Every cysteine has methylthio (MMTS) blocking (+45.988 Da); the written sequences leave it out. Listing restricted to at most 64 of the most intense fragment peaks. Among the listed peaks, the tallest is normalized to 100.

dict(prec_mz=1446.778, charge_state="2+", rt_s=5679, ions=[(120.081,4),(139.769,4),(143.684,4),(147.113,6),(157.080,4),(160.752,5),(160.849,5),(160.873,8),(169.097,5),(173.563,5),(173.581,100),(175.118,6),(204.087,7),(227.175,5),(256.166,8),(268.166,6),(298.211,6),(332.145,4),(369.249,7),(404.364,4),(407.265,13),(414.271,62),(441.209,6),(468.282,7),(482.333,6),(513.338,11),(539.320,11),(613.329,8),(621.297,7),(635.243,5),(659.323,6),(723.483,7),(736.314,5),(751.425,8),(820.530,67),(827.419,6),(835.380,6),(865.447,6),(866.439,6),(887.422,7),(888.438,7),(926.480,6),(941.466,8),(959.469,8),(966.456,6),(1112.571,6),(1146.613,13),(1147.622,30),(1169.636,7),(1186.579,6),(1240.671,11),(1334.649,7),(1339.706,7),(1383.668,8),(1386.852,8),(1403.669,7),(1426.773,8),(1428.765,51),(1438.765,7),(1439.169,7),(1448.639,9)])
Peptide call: LIAALSTPSQQVQESVASCLPPLVPAVK
Estimated confidence: 90%
Chemical formula: C128H218N32O39S2; Intensity explained: 34%; Cleavages seen: 12 of 27; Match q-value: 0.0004; Protein: Stalled ribosome sensor GCN1 (Gcn1, E9PVA8); Position in protein: 1344-1371; Observed mass: 2891.541 Da
Peak labels:
y1 147.113
b2 227.175
internal IAA 256.166
internal VPA 268.166
b3 298.211
b4 369.249
internal PPLV 407.265
y4 414.271
internal PSQQ 441.209
b5 482.333
y5 513.338
y7 723.483
y8 820.530
y11 1169.636
y12 1240.671
y14 1426.773

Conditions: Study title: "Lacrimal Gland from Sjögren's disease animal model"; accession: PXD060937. The biological source of the sample is Mus musculus. The digest was prepared with trypsin. Mass spectrometer Orbitrap Fusion ETD, fragmentation HCD.